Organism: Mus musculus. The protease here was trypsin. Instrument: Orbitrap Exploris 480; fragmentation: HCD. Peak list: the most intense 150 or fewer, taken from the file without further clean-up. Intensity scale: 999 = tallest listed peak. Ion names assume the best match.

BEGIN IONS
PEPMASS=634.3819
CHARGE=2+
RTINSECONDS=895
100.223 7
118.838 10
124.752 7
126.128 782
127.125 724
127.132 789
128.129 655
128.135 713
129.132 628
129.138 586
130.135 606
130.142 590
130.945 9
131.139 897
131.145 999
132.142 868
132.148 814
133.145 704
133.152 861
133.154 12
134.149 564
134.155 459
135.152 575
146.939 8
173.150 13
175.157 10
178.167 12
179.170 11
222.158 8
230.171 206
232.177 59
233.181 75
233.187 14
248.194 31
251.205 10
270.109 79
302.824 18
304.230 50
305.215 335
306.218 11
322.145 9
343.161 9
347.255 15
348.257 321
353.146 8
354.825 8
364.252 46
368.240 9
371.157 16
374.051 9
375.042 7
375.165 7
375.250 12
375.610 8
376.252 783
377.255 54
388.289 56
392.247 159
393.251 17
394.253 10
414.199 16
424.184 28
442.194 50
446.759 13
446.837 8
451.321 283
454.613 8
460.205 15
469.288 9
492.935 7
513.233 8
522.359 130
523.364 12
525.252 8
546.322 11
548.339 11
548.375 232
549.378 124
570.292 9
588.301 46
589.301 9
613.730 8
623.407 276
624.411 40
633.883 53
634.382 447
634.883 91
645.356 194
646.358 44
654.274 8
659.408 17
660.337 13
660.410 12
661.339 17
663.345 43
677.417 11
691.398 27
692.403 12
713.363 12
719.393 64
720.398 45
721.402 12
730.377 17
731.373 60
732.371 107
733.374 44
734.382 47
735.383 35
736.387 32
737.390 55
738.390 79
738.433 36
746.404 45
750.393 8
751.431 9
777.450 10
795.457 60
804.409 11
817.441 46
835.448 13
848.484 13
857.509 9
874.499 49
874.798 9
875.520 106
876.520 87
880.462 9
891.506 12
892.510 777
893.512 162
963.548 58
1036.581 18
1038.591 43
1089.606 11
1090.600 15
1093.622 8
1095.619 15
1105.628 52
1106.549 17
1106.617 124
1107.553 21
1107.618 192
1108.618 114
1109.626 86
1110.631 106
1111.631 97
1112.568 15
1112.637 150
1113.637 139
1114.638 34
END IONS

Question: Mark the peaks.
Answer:
- 131.145: tag reporter
- 131.139: tag reporter
- 132.142: tag reporter
- 133.152: tag reporter
- 132.148: tag reporter
- 127.132: tag reporter
- 376.252: b1
- 126.128: tag reporter
- 892.510: y6
- 127.125: tag reporter
- 128.135: tag reporter
- 133.145: tag reporter
- 128.129: tag reporter
- 129.132: tag reporter
- 130.135: tag reporter
- 130.142: tag reporter
- 129.138: tag reporter
- 135.152: tag reporter
- 134.149: tag reporter
- 134.155: tag reporter
- 634.382: prec++
- 305.215: whole tag
- 348.257: a1
- 451.321: y1
- 623.407: y3
- 645.356: b4
- 893.512: y6 13C
- 522.359: y2
- 634.883: prec++ 13C
- 270.109: int(PGD)
- 795.457: y5
- 377.255: b1 13C
- 442.194: int(PGDTA)
- 874.499: y6-H2O
- 817.441: b6
- 746.404: b5
- 646.358: b4 13C
- 624.411: y3 13C
- 738.433: y4
- 371.157: int(PGDT)
- 446.759: y6++
- 133.154: tag reporter
- 523.364: y2 13C
- 306.218: whole tag 13C
- 777.450: y5-H2O

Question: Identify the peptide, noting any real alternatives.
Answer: [+304.2071]-APGDTAK[+304.2071]
Estimated probability: 99%
Alternative assignments: none found

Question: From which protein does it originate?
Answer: Peroxisomal biogenesis factor 19 (Pex19, Q8VCI5), residues 54 to 60.